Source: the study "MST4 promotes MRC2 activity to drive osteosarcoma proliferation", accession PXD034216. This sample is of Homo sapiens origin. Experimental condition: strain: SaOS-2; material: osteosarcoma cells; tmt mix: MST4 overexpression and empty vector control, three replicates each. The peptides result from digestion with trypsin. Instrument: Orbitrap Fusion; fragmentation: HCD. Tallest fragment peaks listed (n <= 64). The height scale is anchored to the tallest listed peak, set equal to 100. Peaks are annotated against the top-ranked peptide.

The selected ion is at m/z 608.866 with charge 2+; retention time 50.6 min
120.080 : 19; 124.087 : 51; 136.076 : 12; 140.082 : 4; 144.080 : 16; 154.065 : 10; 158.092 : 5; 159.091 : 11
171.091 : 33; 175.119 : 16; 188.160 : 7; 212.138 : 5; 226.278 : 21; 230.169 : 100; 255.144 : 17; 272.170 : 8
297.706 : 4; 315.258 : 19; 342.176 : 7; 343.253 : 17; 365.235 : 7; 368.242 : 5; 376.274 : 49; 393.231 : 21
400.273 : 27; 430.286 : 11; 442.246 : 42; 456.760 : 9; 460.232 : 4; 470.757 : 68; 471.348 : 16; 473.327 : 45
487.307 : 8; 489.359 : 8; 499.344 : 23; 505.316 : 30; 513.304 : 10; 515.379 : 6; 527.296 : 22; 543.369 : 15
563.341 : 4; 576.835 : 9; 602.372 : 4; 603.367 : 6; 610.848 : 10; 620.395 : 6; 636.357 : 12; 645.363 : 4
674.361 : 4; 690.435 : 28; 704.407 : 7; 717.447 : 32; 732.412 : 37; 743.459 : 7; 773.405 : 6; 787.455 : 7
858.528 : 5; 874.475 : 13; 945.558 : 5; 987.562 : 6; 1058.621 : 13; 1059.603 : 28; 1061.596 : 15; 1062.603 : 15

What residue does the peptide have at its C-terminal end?
The residue is arginine (R).

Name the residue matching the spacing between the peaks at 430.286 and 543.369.
A residue mass of 113.084, that of leucine or isoleucine (L/I), matches the observed gap of 113.083.

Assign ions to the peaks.
175.119 is y1 +R, 272.170 is y2 +P, 527.296 is y5 +PAS, 674.361 is y6 +F, 874.475 is y8 +SL, 343.253 is b1 +(tmt)-L, 430.286 is b2 +S, 543.369 is b3 +L, 690.435 is b4 +F, 858.528 is b6 +PA, 945.558 is b7 +S, 158.092 is y1-NH3, 255.144 is y2-NH3, 342.176 is y3-NH3, 315.258 is a1, 515.379 is a3, 120.080 is imm(F), 230.169 is cleaved tag

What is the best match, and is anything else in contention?
(tmt)-LSLFPASPR - confident

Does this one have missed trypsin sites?
None.

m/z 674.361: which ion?
The peak at m/z 674.361 is assigned to y6, which represents the last 6 residues (FPASPR), charge 1+.

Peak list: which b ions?
b1, b2, b3, b4, b6 and b7.

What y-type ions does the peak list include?
y1, y2, y5, y6 and y8.